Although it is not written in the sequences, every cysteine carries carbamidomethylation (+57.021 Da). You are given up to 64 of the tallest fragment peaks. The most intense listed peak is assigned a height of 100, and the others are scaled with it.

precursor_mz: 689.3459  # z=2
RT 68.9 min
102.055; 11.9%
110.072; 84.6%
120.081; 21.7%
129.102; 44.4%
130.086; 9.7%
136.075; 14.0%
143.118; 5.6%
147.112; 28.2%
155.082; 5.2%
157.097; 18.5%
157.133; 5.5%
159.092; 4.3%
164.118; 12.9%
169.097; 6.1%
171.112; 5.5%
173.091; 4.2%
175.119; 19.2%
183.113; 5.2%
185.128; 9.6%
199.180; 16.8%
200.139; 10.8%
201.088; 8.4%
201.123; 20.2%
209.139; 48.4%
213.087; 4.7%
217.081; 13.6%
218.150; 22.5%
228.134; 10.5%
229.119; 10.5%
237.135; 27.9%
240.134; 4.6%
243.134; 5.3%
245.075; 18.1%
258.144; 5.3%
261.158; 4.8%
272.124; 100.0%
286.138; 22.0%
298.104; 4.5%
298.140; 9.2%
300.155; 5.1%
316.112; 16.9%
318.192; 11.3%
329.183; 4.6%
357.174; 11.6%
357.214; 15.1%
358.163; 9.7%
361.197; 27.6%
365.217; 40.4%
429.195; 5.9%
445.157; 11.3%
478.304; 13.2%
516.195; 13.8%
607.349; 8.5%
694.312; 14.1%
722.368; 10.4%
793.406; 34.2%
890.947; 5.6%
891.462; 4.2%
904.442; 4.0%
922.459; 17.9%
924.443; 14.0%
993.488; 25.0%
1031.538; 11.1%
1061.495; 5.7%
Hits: {"VGDLAEADEIFAK": "99%"}
Chemical formula: C61H96N14O22; Error: -3.7 ppm; Order not fixed by the main ion series: V1-G2
Assignments: 147.11 y1; 218.15 y2; 365.22 y3; 478.30 y4; 607.35 y5; 722.37 y6; 793.41 y7; 922.46 y8; 993.49 y9; 157.10 b2; 272.12 b3; 130.09 y1-NH3; 200.14 y2-H2O; 201.12 y2-NH3; 904.44 y8-H2O; 129.10 a2; 157.13 int(LA-CO); 173.09 int(AE-CO); 185.13 int(LA); 201.09 int(AE); 217.08 int(DE-CO); 229.12 int(DL); 243.13 int(EI); 245.08 int(DE); 261.16 int(IF); 286.14 int(GDL); 298.10 int(EAD-H2O); 300.16 int(DLA); 316.11 int(EAD); 357.17 int(GDLA); 358.16 int(DEI); 429.20 int(DLAE); 445.16 int(EADE); 102.06 immonium E; 120.08 immonium F

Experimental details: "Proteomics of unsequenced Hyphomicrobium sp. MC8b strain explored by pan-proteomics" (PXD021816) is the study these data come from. Derived from Hyphomicrobium sp. MC8b. Conditions of this sample: strain: MC8b; material: cells; medium: mineral minimal medium; time: exponential phase; genome: PRJEB40967. The digesting enzyme was trypsin. Instrument for these spectra: Q Exactive HF.